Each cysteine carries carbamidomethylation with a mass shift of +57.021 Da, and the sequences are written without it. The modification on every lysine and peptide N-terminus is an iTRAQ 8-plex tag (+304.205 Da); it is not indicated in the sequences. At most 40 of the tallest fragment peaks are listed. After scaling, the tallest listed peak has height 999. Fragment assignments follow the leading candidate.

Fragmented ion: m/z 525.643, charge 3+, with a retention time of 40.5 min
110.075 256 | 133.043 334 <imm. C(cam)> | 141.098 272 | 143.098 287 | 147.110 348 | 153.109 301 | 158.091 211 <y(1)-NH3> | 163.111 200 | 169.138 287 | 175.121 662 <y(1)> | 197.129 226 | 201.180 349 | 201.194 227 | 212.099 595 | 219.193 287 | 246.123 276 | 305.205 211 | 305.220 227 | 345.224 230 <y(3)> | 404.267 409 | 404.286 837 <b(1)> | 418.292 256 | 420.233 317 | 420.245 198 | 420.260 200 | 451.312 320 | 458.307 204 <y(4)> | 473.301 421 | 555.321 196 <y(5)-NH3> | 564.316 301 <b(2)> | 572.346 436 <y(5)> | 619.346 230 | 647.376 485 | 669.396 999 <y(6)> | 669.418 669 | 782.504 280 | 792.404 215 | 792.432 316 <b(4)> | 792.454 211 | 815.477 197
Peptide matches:
#1 VCLDLPNIGIR isolated at M+1: fairly confident, 90%
Modified residues: only the fixed ones
Formula: C62[13C]7H120N19[15N]O19S
Share of listed intensity explained: 35%
Order taken from the database: L3-D4, G9-I10

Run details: Material from Felis catus was analysed. Sample details: time: 7 days post-infection. Proteolysis was carried out with trypsin. MS/MS acquired on TripleTOF 5600.